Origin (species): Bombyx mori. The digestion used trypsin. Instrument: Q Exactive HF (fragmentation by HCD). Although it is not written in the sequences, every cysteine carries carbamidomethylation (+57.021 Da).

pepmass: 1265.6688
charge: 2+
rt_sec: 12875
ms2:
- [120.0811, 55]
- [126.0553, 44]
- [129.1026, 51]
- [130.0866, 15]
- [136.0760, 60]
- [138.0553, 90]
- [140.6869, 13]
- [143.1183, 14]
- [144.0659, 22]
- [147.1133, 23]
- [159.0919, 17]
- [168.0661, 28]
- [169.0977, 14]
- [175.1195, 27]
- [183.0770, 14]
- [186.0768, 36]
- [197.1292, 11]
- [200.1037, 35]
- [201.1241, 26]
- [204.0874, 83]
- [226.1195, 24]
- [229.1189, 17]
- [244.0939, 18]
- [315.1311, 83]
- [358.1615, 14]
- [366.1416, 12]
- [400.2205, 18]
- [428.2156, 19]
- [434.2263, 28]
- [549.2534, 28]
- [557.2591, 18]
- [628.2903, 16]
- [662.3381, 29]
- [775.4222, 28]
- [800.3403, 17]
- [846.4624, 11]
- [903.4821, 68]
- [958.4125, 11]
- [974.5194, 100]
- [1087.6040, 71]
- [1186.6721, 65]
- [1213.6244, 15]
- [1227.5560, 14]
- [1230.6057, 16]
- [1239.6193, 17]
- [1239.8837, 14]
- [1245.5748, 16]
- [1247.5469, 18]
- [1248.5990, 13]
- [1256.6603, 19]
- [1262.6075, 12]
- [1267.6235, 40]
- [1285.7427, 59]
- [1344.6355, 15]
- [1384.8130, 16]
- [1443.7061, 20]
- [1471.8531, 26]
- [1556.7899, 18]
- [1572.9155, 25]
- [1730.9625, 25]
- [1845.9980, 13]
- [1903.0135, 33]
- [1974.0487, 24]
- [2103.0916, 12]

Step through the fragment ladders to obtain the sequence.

A neutral mass of 2529.323 Da follows from the precursor at m/z 1265.6688 with charge 2+.

The y series goes from the C-terminus, and its starting value is water plus a proton (19.018):
y1 147.1133: +128.0955 = K
y(n) 434.2263: +287.1130 = a gap consistent with T + W
y(n) 549.2534: +115.0271 = D
y(n) 662.3381: +113.0847 = L/I
y(n) 775.4222: +113.0841 = L/I
y(n) 846.4624: +71.0402 = A
y(n) 903.4821: +57.0197 = G
y(n) 974.5194: +71.0373 = A
y(n) 1087.6040: +113.0846 = L/I
y(n) 1186.6721: +99.0681 = V
y(n) 1285.7427: +99.0706 = V
y(n) 1384.8130: +99.0703 = V
y(n) 1471.8531: +87.0401 = S
y(n) 1730.9625: +259.1094 = a gap consistent with C(+57.02) + V, or M + Q
y(n) 1845.9980: +115.0355 = D
y(n) 1903.0135: +57.0155 = G
y(n) 1974.0487: +71.0352 = A
y(n) 2103.0916: +129.0429 = E
Gap between the last y ion and the whole peptide (MH+): 427.24 = a gap, left open

b ions: N-terminus first, starting mass one proton (1.007):
b2 200.1037: +199.0964 = a gap consistent with A + Q
b3 315.1311: +115.0274 = D
b4 428.2156: +113.0845 = L/I
b5 557.2591: +129.0435 = E
b6 628.2903: +71.0312 = A
b8 800.3403: +172.0500 = a gap consistent with D + G
b10 958.4125: +158.0722 = a gap consistent with A + S, or G + T
b(n) 1245.5748: +287.1623 = a gap, left open
b(n) 1344.6355: +99.0607 = V
b(n) 1443.7061: +99.0706 = V
b(n) 1556.7899: +113.0838 = L/I

Across the two ladders, b 958.4125 to the complement of y 1471.8531: 101.07 = T

Combined: <gap 199.0964>DLEAGD<gap 158.0722>TSVVVLAGALLD<gap 287.1130>K. These steps give only the mass of each gap. Read L as L or I.

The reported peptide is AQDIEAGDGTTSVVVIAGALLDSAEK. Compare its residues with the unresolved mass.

AQ weighs 199.096, for the gap of 199.0964.
GT weighs 158.069, for the gap of 158.0722.
SAE weighs 287.112, for the gap of 287.1130.
Calculated mass 2529.281 Da; observed 2529.323 Da.

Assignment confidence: 99%
Peak identities:
m/z 129.1026: y_1-H2O
m/z 130.0866: y_1-NH3
m/z 147.1133: y_1
m/z 183.0770: b_2-NH3
m/z 200.1037: b_2
m/z 201.1241: int(DI-CO)
m/z 229.1189: int(DI)
m/z 244.0939: int(QD)
m/z 315.1311: b_3
m/z 358.1615: int(DIE)
m/z 400.2205: a_4
m/z 428.2156: b_4
m/z 434.2263: y_4
m/z 549.2534: y_5
m/z 557.2591: b_5
m/z 628.2903: b_6
m/z 662.3381: y_6
m/z 775.4222: y_7
m/z 800.3403: b_8
m/z 846.4624: y_8
m/z 903.4821: y_9
m/z 958.4125: b_10
m/z 974.5194: y_10
m/z 1087.6040: y_11
m/z 1186.6721: y_12
m/z 1227.5560: b_13-H2O
m/z 1245.5748: b_13
m/z 1285.7427: y_13
m/z 1344.6355: b_14
m/z 1384.8130: y_14
m/z 1443.7061: b_15
m/z 1471.8531: y_15
m/z 1556.7899: b_16
m/z 1730.9625: y_18
m/z 1845.9980: y_19
m/z 1903.0135: y_20
m/z 1974.0487: y_21
m/z 2103.0916: y_22